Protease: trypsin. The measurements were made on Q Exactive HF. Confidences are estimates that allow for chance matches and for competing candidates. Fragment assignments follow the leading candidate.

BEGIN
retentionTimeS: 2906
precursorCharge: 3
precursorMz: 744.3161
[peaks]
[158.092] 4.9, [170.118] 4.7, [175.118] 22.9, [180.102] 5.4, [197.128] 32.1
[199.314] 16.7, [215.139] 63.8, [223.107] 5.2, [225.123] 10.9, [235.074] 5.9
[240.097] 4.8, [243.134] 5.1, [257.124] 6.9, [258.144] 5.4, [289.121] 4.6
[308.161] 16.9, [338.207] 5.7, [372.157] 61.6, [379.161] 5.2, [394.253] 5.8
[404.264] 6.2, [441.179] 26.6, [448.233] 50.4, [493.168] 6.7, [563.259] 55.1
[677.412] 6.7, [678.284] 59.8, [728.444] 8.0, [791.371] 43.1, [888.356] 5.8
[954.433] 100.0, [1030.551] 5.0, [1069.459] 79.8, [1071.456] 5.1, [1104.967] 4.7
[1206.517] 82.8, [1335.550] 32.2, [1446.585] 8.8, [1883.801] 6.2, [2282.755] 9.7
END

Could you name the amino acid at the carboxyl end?
Arginine (R)

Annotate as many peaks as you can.
175.118 y1, 448.233 y3, 563.259 y4, 678.284 y5, 791.371 y6, 954.433 y7, 1069.459 y8, 1206.517 y9, 1335.550 y10, 243.134 b2, 158.092 y1-NH3, 1446.585 y11-NH3, 225.123 b2-H2O, 372.157 b3-H2O, 215.139 a2, 235.074 internal M[Oxidation]S, 257.124 internal QQ, 379.161 internal SYQ

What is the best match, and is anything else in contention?
EIM[Oxidation]SYQQEHDYIDDC[Carbamidomethyl]LR (near certain, 99%)

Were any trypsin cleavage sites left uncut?
The peptide contains none.

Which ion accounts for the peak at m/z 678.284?
Assignment for m/z 678.284: y5, i.e. the last 5 residues (DDCLR), charge 1+.